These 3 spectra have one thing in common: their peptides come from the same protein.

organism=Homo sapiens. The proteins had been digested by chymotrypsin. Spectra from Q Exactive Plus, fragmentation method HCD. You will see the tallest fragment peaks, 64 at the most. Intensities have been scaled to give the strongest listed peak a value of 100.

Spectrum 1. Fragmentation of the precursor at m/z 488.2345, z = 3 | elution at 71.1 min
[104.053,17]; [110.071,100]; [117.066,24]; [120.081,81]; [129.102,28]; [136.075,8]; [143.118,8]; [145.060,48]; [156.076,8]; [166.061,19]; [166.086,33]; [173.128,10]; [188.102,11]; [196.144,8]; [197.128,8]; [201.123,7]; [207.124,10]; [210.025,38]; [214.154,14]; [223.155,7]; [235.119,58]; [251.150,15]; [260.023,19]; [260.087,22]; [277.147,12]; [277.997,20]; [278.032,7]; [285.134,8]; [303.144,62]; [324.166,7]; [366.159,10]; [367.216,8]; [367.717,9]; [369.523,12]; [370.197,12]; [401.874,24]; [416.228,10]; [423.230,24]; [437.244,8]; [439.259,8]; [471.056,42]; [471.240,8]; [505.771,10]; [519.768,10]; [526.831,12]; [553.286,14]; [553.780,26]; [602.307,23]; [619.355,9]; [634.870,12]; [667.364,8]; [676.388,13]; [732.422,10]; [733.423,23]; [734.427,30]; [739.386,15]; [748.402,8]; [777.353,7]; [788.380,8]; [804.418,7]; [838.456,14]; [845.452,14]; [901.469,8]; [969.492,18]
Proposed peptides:
- SGDPHMVSVHIHF - 99%
Fragment assignments:
166.086 y(1) +F
303.144 y(2) +H
416.228 y(3) +I
553.286 y(4) +H
277.147 y(4)²⁺
739.386 y(6) +SV
370.197 y(6)²⁺
838.456 y(7) +V
969.492 y(8) +M
553.780 y(9)²⁺ +H
602.307 y(10)²⁺ +P
401.874 y(10)³⁺
145.060 b(2) +SG
260.087 b(3) +D
285.134 y(2)-H2O
117.066 a(2)
207.124 int PH-CO
223.155 int HI-CO
235.119 int PH
251.150 int HI
324.166 int SVH
366.159 int PHM
104.053 immonium M
110.071 immonium H
120.081 immonium F

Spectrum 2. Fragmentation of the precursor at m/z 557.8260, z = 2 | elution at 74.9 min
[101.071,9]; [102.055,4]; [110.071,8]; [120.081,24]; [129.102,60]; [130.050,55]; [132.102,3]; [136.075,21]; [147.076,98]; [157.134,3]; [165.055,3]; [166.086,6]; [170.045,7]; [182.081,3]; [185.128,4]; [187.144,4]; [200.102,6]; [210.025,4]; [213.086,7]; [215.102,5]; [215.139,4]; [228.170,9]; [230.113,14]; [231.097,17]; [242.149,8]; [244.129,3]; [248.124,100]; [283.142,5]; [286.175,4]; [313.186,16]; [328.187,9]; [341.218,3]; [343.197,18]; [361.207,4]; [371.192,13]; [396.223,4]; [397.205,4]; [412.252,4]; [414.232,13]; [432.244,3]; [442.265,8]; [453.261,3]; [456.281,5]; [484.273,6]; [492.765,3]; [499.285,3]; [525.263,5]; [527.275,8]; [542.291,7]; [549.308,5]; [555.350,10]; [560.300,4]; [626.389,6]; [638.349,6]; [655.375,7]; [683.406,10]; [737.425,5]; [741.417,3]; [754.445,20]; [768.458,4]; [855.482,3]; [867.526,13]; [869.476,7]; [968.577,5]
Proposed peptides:
- VKDVIQALTQ - 99%
Fragment assignments:
147.076 y(1) +Q
248.124 y(2) +T
361.207 y(3) +L
432.244 y(4) +A
560.300 y(5) +Q
228.170 b(2) +VK
343.197 b(3) +D
442.265 b(4) +V
555.350 b(5) +I
683.406 b(6) +Q
754.445 b(7) +A
867.526 b(8) +L
968.577 b(9) +T
130.050 y(1)-NH3
230.113 y(2)-H2O
231.097 y(2)-NH3
414.232 y(4)-H2O
542.291 y(5)-H2O
655.375 y(6)-H2O
869.476 y(8)-H2O
499.285 y(9)-H2O²⁺
549.308 precursor-NH3²⁺
157.134 int AL-CO
185.128 int AL
187.144 int LT-CO
200.102 int QA
215.102 int DV
215.139 int LT
242.149 int IQ
244.129 int KD
286.175 int ALT
313.186 int IQA
328.187 int DVI
341.218 int VIQ
412.252 int VIQA
456.281 int KDVI
101.071 immonium Q

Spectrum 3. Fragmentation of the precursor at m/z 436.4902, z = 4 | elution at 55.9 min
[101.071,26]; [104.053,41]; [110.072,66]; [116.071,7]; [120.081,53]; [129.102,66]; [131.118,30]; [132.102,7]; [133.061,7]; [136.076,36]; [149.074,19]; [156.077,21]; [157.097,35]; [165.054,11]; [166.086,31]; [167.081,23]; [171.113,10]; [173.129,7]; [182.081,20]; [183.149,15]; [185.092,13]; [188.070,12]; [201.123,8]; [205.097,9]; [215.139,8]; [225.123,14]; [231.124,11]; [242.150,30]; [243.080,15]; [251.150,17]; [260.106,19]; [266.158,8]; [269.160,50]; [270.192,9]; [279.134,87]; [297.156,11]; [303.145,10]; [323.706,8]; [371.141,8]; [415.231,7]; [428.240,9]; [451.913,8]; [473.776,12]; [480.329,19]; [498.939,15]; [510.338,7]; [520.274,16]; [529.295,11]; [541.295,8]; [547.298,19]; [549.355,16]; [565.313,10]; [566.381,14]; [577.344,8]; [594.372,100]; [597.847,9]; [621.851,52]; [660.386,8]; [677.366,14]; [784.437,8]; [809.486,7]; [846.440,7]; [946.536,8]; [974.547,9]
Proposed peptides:
- LQMQPAQHGEIIKHL - 99%
Fragment assignments:
132.102 y(1) +L
269.160 y(2) +H
510.338 y(4) +IK
809.486 y(7) +GEI
946.536 y(8) +H
473.776 y(8)²⁺
621.851 y(11)²⁺ +PAQ
242.150 b(2) +LQ
251.150 y(2)-H2O
529.295 y(9)-NH3²⁺
677.366 y(12)-NH3²⁺
225.123 b(2)-NH3
297.156 int QPA
101.071 immonium Q
104.053 immonium M
110.072 immonium H

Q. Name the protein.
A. AP-3 complex subunit beta-2 (AP3B2, Q13367).

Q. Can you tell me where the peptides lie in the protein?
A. LQMQPAQHGEIIKHL (474-488), SGDPHMVSVHIHF (883-895), VKDVIQALTQ (1073-1082).

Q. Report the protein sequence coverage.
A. They cover 38 of 1082 residues (4%).